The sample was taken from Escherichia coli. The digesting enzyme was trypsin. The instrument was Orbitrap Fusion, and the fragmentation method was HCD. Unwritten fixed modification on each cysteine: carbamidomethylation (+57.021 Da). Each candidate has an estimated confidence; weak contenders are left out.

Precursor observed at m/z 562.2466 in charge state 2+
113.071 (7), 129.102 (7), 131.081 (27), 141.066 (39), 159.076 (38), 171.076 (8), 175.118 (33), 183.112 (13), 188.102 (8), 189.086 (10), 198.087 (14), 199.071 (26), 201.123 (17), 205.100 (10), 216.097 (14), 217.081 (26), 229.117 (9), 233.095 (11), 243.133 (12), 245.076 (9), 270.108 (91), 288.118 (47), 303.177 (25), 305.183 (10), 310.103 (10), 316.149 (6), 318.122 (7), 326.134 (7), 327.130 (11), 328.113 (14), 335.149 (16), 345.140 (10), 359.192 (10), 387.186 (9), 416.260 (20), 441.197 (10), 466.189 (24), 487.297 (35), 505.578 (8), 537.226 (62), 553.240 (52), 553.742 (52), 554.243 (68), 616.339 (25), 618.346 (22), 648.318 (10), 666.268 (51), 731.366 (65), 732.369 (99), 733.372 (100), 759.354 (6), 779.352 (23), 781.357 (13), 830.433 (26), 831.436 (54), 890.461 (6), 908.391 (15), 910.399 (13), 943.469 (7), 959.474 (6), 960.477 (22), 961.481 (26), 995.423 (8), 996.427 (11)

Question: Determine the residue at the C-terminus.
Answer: R, arginine.

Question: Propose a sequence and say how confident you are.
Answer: QSELEAMCR - 99%

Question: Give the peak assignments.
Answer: 175.118 is y1 | 335.149 is y2 | 466.189 is y3 | 537.226 is y4 | 666.268 is y5 | 779.352 is y6 | 908.391 is y7 | 995.423 is y8 | 216.097 is b2 | 345.140 is b3 | 318.122 is y2-NH3 | 198.087 is b2-H2O | 199.071 is b2-NH3 | 327.130 is b3-H2O | 328.113 is b3-NH3 | 441.197 is b4-NH3 | 188.102 is a2 | 553.240 is precursor-H2O 2+ | 553.742 is precursor-H2O 2+ 13C | 554.243 is precursor-H2O 2+ 13C2

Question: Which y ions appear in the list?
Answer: y1, y2, y3, y4, y5, y6, y7 and y8.

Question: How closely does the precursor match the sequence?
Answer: The theoretical m/z is 562.2472, which gives an error of -1.0 ppm.